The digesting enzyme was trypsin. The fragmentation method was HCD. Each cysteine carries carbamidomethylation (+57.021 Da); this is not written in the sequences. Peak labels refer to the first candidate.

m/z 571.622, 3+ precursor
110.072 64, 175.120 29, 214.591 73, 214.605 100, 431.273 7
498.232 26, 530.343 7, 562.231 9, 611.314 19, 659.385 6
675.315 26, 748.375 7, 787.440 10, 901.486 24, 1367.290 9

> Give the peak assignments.
imm. H: 110.072
y1: 175.120
y3: 431.273
b4-CH4SO: 498.232
y4: 530.343
b4: 562.231
b5-CH4SO: 611.314
y5: 659.385
b5: 675.315
b6-CH4SO: 748.375
y6: 787.440
y7: 901.486

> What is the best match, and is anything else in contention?
RM(ox)EELHNQEVQKR (secure)

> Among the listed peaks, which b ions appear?
b4 and b5.

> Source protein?
Non-POU domain-containing octamer-binding protein (NONO, Q15233, Homo sapiens), residues 325 to 337.

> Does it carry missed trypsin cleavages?
The sequence shows 2: after R1 and K12.